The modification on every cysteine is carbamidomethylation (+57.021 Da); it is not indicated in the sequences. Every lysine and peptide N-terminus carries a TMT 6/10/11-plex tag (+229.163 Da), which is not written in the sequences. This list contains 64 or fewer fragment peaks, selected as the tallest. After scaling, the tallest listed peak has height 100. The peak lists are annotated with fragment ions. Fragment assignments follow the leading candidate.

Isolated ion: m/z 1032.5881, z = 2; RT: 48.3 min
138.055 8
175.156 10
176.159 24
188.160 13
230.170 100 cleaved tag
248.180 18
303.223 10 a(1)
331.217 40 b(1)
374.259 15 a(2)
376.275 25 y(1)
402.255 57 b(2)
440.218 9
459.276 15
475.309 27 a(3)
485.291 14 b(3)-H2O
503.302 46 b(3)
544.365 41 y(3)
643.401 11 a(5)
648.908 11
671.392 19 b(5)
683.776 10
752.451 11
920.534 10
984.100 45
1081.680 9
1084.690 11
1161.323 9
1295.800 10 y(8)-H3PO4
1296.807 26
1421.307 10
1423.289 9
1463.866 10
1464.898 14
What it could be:
  TATPAPVEKS[Phospho]PAK (99%)
Monoisotopic mass: 2063.1636 Da | Precursor mass error: -1.0 ppm | Share of listed intensity explained: 59% | Neutral mass: 2063.162 Da

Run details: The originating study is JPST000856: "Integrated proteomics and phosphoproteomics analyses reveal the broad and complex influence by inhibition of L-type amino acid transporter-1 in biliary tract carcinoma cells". The origin of the sample is Homo sapiens. Conditions of this sample: strain: KKU-213; material: biliary tract cancer cells; extract: IMAC phosphopeptide enrichment. Enzymatic digestion was performed using trypsin. Acquisition was done on Q Exactive.